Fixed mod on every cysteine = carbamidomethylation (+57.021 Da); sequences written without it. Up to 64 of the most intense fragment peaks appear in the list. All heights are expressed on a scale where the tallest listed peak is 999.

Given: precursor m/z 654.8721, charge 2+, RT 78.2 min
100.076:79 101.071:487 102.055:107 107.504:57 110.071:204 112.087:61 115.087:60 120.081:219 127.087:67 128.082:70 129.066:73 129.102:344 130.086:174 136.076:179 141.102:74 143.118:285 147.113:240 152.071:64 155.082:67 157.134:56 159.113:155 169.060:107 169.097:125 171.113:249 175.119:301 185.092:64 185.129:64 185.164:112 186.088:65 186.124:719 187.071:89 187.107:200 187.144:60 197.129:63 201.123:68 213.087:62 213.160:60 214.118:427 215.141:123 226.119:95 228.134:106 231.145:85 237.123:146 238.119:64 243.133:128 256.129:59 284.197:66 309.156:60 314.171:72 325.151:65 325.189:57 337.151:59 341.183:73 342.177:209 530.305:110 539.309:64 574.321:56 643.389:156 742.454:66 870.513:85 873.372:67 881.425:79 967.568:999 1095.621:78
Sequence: NVQPGAVINIQR
Confidence: 0.99
Formula: C56H97N19O17
Theoretical neutral mass: 1307.7310 Da
Mass error: -1.0 ppm
Intensity explained: 45%
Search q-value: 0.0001
Protein: Kinesin-like protein (KIF2C, A0A674GNA9)
Residues: 8-19
Taxon: Taeniopygia guttata
Residues the ladder does not order: N1-V2, G5-A6, N9-Q11
Peaks accounted for: 101.07 Q immonium, 112.09 R-NH3 immonium, 175.12 y1, 186.12 a2, 214.12 b2, 226.12 int PGA, 228.13 int GAV, 284.20 int AVI, 325.15 b3-NH3, 325.19 int VQP, 342.18 b3, 530.31 y4, 643.39 y5, 742.45 y6, 870.51 y8, 967.57 y9, 1095.62 y10

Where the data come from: The origin of the sample is Taeniopygia guttata. Sample details: run type: fraction series; extract: RIPA buffer protein extract, SDS-PAGE in-gel tryptic digest. The protein sample was treated with trypsin for digestion. The measurements used Q Exactive as the mass spectrometer and HCD for fragmentation.